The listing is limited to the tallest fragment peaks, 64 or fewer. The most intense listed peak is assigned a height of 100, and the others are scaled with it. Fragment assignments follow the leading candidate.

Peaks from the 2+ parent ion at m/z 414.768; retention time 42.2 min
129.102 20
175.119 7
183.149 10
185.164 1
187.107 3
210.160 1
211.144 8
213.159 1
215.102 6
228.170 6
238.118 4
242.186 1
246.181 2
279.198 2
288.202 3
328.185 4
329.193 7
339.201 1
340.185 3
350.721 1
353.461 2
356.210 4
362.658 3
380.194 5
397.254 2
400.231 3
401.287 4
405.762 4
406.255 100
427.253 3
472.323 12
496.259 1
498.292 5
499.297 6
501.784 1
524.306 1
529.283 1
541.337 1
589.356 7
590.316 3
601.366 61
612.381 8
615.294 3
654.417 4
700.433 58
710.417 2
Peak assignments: 175.119 y1 +R | 288.202 y2 +I | 401.287 y3 +I | 472.323 y4 +A | 601.366 y5 +E | 700.433 y6 +V | 350.721 y6^2+ | 228.170 b2 +KV | 541.337 b5 +EAI | 654.417 b6 +I | 210.160 b2-H2O | 211.144 b2-NH3 | 339.201 b3-H2O | 340.185 b3-NH3 | 524.306 b5-NH3 | 405.762 prec-H2O^2+ | 406.255 prec-NH3^2+ | 427.253 internal-EAII
Likeliest peptide: KVEAIIR - probable, 90%
Intensity explained: 71%

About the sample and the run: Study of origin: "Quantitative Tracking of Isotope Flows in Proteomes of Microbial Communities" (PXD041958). The sample: organism: acid mine drainage microbial community; material: biofilm; time: time point 0; setting: laboratory bioreactor, 40 °C, aerobic. The sample was digested using trypsin. Run on LTQ Orbitrap Velos, fragmented with CID.